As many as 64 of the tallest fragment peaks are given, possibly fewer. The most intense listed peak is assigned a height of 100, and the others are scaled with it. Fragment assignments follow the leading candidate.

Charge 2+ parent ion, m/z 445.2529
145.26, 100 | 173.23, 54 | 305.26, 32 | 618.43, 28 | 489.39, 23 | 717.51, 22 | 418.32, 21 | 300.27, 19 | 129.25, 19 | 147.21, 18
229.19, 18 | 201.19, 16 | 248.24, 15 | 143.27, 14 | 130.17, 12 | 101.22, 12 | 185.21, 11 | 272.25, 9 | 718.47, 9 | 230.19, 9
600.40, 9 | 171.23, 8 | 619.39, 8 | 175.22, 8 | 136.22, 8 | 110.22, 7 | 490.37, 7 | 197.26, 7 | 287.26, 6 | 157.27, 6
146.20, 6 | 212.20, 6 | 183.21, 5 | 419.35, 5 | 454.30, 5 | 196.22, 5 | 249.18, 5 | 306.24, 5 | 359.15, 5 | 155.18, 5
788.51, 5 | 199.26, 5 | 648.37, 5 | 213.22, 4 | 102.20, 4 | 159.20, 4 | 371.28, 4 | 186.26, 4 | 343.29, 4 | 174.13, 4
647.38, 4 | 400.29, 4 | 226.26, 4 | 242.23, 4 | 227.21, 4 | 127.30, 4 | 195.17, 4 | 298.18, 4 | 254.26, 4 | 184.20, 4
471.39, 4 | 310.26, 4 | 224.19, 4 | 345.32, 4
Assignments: y1 +K (147.21), y2 +T (248.24), y3 +G (305.26), y4 +L (418.32), y5 +A (489.39), y6 +E (618.43), y7 +V (717.51), y8 +A (788.51), b2 +TA (173.23), b3 +V (272.25), y1-H2O (129.25), y3-H2O (287.26), y4-H2O (400.29), y5-H2O (471.39), y6-H2O (600.40), b2-H2O (155.18), b3-H2O (254.26), b5-H2O (454.30), a2 (145.26), y4 13C (419.35), y5 13C (490.37), y6 13C (619.39), y7 13C (718.47)
Sequence: TAVEALGTK - 99%
Calculated mass: 888.4916 Da | Intensity explained: 60% | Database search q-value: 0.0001 | Protein: Interleukin enhancer-binding factor 2 homolog isoform X1 (552452, A0A7M7GNT1) | Location: 141-149 | Species: Apis mellifera | Measured neutral mass: 888.491 Da | Residues whose order the peaks leave open: none

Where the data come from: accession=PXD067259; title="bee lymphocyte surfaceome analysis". The specimen is from Apis mellifera. The study maps the cell surface proteome (surfaceome) of honey bee hemocytes to catalogue proteins that mediate immune cell interactions. Hemocytes were shaved with trypsin to release surface peptides, which were analysed by shotgun proteomics alongside transcriptomics. Protease for the digest: trypsin. Which instrument and fragmentation? Orbitrap Exploris 240 and HCD. Fragments were measured at unit resolution, so match them within 0.5 m/z.